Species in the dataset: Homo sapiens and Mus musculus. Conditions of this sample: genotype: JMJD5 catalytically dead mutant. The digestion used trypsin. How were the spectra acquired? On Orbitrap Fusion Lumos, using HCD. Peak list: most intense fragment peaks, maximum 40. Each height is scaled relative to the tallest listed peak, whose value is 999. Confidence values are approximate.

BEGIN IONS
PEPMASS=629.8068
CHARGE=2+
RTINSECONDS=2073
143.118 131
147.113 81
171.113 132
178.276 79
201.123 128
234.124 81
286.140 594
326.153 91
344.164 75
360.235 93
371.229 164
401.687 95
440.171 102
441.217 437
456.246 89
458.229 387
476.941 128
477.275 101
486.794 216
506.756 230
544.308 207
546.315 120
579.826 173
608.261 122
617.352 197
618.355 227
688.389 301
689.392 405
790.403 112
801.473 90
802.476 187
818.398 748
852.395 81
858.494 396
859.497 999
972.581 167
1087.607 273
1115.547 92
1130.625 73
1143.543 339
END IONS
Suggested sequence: AAC(+57.02)HPAPLPPMP
Confidence: 0.99
Mods: carbamidomethylation on C3
Elemental formula: C56H87N15O14S2
Calculated mass: 1257.5998 Da
Error: -0.6 ppm
Explained intensity: 31%
Backbone bonds with an ion: 6 of 11
Neutral mass: 1257.599 Da
Order not fixed by the main ion series: A1-H4, P5-A6, P7-L8
Fragment annotation: 326.15 y3-H2O, 344.16 y3, 440.17 b4, 441.22 y4, 458.23 b9++, 506.76 b10++, 608.26 b6, 790.40 a8, 818.40 b8, 1115.55 a11, 1143.54 b11